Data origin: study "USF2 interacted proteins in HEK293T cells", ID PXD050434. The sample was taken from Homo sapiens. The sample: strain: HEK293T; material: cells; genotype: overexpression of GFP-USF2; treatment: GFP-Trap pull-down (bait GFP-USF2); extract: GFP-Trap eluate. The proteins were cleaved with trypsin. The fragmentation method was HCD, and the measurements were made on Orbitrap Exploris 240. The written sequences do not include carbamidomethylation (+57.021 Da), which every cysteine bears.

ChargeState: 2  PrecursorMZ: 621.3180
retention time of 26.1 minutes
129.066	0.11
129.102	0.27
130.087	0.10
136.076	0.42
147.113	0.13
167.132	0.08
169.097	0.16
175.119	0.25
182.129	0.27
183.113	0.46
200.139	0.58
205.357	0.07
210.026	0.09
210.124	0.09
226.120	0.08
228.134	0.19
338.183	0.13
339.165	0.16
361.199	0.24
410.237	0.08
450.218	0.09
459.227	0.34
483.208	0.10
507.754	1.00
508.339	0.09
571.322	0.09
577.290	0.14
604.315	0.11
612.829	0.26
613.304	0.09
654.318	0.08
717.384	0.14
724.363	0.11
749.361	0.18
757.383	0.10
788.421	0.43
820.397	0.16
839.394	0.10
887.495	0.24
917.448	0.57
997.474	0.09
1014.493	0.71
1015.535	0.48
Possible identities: {"QVPPATASEWR": 0.99}
PTMs: none; Chemical formula: C55H84N16O17; Theoretical neutral mass: 1240.6200 Da; Mass error: +1.1 ppm; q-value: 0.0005; Protein: Kinesin-like protein KIF7 (KIF7, Q2M1P5); Location: 692-702
What each peak is: {"169.10": "internal PA", "175.12": "y1", "200.14": "a2", "210.12": "b2-H2O", "228.13": "b2", "361.20": "y2", "450.22": "y8-H2O(2+)", "459.23": "y8(2+)", "507.75": "y9(2+)", "749.36": "y6", "820.40": "y7", "917.45": "y8", "997.47": "y9-NH3", "1014.49": "y9"}